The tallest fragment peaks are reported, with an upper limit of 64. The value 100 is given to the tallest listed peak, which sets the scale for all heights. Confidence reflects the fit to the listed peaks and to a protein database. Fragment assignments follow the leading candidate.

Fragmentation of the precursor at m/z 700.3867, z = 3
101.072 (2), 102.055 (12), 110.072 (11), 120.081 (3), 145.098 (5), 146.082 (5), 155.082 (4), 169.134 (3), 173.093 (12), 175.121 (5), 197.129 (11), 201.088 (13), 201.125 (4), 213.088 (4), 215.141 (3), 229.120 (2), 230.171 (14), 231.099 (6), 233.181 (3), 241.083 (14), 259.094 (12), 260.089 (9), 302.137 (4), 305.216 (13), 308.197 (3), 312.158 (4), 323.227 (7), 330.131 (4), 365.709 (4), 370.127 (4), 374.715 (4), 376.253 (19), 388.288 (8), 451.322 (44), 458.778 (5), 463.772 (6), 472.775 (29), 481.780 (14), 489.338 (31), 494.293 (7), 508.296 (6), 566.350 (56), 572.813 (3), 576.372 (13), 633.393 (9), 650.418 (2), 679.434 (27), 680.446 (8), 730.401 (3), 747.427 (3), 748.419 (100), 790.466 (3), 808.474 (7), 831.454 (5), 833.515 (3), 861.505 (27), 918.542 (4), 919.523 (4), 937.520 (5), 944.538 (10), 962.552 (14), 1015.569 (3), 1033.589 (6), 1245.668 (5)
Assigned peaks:
748.42  b_5
566.35  y_2
451.32  y_1
489.34  b_2
679.43  y_3
861.51  b_6
376.25  b_1
241.08  internal EE-H2O
962.55  b_7
576.37  b_3
305.22  tag ion
201.09  internal AE
102.06  imm. E
259.09  internal EE
173.09  internal TA
197.13  internal LT-H2O
944.54  b_7-H2O
260.09  internal SGD
633.39  b_4
808.47  y_4
231.10  internal EE-CO
1033.59  b_8
145.10  internal TA-CO
937.52  y_5
302.14  internal TAE
330.13  internal AEE
201.13  internal IS
155.08  internal TA-H2O
215.14  internal LT
790.47  y_4-H2O
229.12  internal DL
Proposed peptide: [TMTpro]-AISGDLTAEEELDK[TMTpro]
Posterior probability: 99%
Modified residues: a TMTpro tag on the N-terminus and a TMTpro tag on K14
Chemical formula: C78[13C]14H153N17[15N]4O33
Bonds covered: 13 of 13
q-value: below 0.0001
Taxon: Mus musculus

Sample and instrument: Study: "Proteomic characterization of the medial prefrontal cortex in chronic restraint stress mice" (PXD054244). The biological source of the sample is Mus musculus. Sample conditions: material: medial prefrontal cortex. Digestion protease: trypsin. Instrument: Orbitrap Fusion Lumos.